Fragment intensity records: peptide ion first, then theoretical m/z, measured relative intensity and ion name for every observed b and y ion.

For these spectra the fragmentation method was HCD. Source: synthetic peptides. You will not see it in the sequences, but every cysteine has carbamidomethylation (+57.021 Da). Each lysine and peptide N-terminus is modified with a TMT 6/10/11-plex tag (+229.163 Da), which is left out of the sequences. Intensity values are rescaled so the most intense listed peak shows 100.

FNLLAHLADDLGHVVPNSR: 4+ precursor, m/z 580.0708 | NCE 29
{175.12, 2} (y1+)
{237.13, 5} (y4++)
{404.72, 20} (y7++)
{433.24, 7} (y8++)
{463.28, 45} (b6++)
{473.25, 100} (y4+)
{489.78, 23} (y9++)
{491.28, 14} (b2+)
{510.60, 23} (y14+++)
{519.82, 20} (b7++)
{534.28, 7} (y15+++)
{547.29, 5} (y10++)
{549.63, 70} (b13+++)
{555.34, 7} (b8++)
{572.32, 82} (y5+)
{582.66, 20} (b14+++)
{604.37, 36} (b3+)
{604.80, 7} (y11++)
{612.85, 11} (b9++)
{615.68, 9} (b15+++)
{640.32, 39} (y12++)
{670.36, 52} (b10++)
{671.38, 73} (y6+)
{696.87, 32} (y13++)
{717.45, 25} (b4+)
{726.91, 9} (b11++)
{755.42, 84} (b12++)
{765.39, 16} (y14++)
{788.49, 59} (b5+)
{800.91, 11} (y15++)
{808.44, 7} (y7+)
{823.95, 11} (b13++)
{865.46, 7} (y8+)
{925.55, 5} (b6+)
{1279.64, 2} (y12+)

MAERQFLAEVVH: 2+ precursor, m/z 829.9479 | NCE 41
{156.08, 100} (y1+)
{255.15, 14} (y2+)
{354.21, 1} (y3+)
{361.21, 8} (b1+)
{432.25, 5} (b2+)
{496.76, 4} (b6++)
{553.30, 10} (b7++)
{561.29, 8} (b3+)
{588.82, 16} (b8++)
{653.34, 44} (b9++)
{702.88, 5} (b10++)
{717.39, 6} (b4+)
{992.52, 2} (b6+)
{1105.60, 2} (b7+)
{1176.64, 4} (b8+)
{1305.68, 18} (b9+)
{1404.75, 3} (b10+)
{1503.82, 1} (b11+)

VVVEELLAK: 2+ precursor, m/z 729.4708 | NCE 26
{329.24, 100} (b1+)
{376.28, 75} (y1+)
{428.31, 79} (b2+)
{447.31, 84} (y2+)
{527.38, 56} (b3+)
{560.40, 55} (y3+)
{656.42, 51} (b4+)
{673.48, 43} (y4+)
{785.46, 46} (b5+)
{802.52, 50} (y5+)
{898.54, 66} (b6+)
{931.57, 57} (y6+)
{1011.63, 68} (b7+)
{1030.63, 71} (y7+)
{1082.67, 44} (b8+)
{1129.70, 93} (y8+)

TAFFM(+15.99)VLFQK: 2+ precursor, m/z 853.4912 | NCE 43
{331.22, 76} (b1+)
{376.28, 66} (y1+)
{402.26, 100} (b2+)
{504.33, 46} (y2+)
{549.32, 98} (b3+)
{651.40, 55} (y3+)
{696.39, 68} (b4+)
{764.49, 43} (y4+)
{843.43, 12} (b5+)
{863.56, 16} (y5+)
{942.50, 5} (b6+)